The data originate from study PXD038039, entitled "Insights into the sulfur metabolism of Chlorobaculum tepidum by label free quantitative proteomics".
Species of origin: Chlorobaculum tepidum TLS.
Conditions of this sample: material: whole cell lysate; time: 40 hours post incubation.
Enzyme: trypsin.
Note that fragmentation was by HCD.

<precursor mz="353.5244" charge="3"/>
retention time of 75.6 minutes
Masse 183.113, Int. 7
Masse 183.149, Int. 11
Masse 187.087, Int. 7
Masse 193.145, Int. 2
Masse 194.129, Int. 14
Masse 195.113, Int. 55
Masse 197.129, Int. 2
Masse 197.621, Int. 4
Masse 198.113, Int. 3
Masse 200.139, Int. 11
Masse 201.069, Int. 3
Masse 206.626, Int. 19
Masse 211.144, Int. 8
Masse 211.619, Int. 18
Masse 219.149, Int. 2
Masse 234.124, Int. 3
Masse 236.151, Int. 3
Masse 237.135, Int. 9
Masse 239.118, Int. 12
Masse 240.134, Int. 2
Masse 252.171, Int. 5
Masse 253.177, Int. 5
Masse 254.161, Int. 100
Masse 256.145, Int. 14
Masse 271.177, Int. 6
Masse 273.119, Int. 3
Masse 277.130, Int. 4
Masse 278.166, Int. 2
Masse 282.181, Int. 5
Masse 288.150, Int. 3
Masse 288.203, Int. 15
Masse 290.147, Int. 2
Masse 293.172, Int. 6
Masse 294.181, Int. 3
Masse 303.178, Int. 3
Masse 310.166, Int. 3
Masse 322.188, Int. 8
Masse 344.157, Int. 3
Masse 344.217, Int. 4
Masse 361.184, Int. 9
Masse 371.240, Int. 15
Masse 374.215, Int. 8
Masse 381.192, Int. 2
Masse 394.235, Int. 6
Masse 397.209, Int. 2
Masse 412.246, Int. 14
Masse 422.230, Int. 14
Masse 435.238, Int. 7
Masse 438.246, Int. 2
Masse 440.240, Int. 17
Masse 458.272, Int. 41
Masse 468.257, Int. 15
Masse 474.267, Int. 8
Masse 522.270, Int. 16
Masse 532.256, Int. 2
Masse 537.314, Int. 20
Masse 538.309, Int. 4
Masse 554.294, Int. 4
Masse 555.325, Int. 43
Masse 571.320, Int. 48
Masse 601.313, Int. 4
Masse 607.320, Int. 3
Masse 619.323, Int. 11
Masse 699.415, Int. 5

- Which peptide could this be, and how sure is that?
  RPWPSM(ox)LR - 99%

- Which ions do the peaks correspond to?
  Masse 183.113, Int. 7 unassigned
Masse 183.149, Int. 11 unassigned
Masse 187.087, Int. 7 unassigned
Masse 193.145, Int. 2 unassigned
Masse 194.129, Int. 14 unassigned
Masse 195.113, Int. 55 unassigned
Masse 197.129, Int. 2 unassigned
Masse 197.621, Int. 4 unassigned
Masse 198.113, Int. 3 unassigned
Masse 200.139, Int. 11 unassigned
Masse 201.069, Int. 3 unassigned
Masse 206.626, Int. 19 unassigned
Masse 211.144, Int. 8 unassigned
Masse 211.619, Int. 18 b3-18^2
Masse 219.149, Int. 2 unassigned
Masse 234.124, Int. 3 unassigned
Masse 236.151, Int. 3 b2-18
Masse 237.135, Int. 9 b2-17
Masse 239.118, Int. 12 unassigned
Masse 240.134, Int. 2 unassigned
Masse 252.171, Int. 5 unassigned
Masse 253.177, Int. 5 unassigned
Masse 254.161, Int. 100 b2
Masse 256.145, Int. 14 unassigned
Masse 271.177, Int. 6 y2-17
Masse 273.119, Int. 3 unassigned
Masse 277.130, Int. 4 unassigned
Masse 278.166, Int. 2 y5-64^2
Masse 282.181, Int. 5 unassigned
Masse 288.150, Int. 3 unassigned
Masse 288.203, Int. 15 y2
Masse 290.147, Int. 2 unassigned
Masse 293.172, Int. 6 unassigned
Masse 294.181, Int. 3 unassigned
Masse 303.178, Int. 3 unassigned
Masse 310.166, Int. 3 y5^2
Masse 322.188, Int. 8 unassigned
Masse 344.157, Int. 3 unassigned
Masse 344.217, Int. 4 unassigned
Masse 361.184, Int. 9 unassigned
Masse 371.240, Int. 15 y3-64
Masse 374.215, Int. 8 unassigned
Masse 381.192, Int. 2 int PWP
Masse 394.235, Int. 6 unassigned
Masse 397.209, Int. 2 unassigned
Masse 412.246, Int. 14 a3
Masse 422.230, Int. 14 b3-18
Masse 435.238, Int. 7 y3
Masse 438.246, Int. 2 unassigned
Masse 440.240, Int. 17 b3
Masse 458.272, Int. 41 y4-64
Masse 468.257, Int. 15 unassigned
Masse 474.267, Int. 8 unassigned
Masse 522.270, Int. 16 y4
Masse 532.256, Int. 2 unassigned
Masse 537.314, Int. 20 unassigned
Masse 538.309, Int. 4 unassigned
Masse 554.294, Int. 4 unassigned
Masse 555.325, Int. 43 y5-64
Masse 571.320, Int. 48 unassigned
Masse 601.313, Int. 4 y5-18
Masse 607.320, Int. 3 unassigned
Masse 619.323, Int. 11 y5
Masse 699.415, Int. 5 unassigned
Apparently also in the isolation window: MNLKPLADR, 3+, precursor 353.20. Ions: y2 at 290.147 | y3 at 361.184 | y4 at 474.267 | y5 at 571.320 | y6 at 699.415